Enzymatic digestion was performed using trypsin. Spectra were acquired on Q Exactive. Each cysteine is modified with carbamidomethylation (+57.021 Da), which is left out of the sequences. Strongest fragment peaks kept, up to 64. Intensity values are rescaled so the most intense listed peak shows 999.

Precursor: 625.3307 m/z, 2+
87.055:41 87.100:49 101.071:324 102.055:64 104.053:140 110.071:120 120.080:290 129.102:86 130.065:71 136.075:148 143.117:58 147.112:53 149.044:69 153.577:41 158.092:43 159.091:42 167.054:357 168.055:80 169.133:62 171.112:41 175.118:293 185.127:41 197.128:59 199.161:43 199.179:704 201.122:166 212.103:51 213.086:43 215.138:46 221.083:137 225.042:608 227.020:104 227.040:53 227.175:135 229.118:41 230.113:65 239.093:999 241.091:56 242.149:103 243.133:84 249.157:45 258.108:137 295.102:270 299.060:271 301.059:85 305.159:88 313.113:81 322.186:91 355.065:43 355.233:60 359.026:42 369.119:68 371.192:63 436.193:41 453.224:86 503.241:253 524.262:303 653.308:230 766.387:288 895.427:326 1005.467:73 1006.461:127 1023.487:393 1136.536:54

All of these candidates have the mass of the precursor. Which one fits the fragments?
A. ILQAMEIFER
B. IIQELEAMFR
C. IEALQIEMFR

Answer: B
b and y ions matched in the spectrum: 5 for A, 10 for B and 4 for C.

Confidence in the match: 99%
Annotation:
101.071,immonium Q
102.055,immonium E
104.053,immonium M
120.080,immonium F
158.092,y1-NH3
175.118,y1
199.179,a2
215.138,int. EL-CO
227.175,b2
230.113,int. QE-CO
242.149,int. IQ
243.133,int. EL
258.108,int. QE
305.159,y2-NH3
322.186,y2
355.233,b3
371.192,int. IQE
453.224,y3
503.241,y8-H2O 2+
524.262,y4
653.308,y5
766.387,y6
895.427,y7
1005.467,y8-H2O
1006.461,y8-NH3
1023.487,y8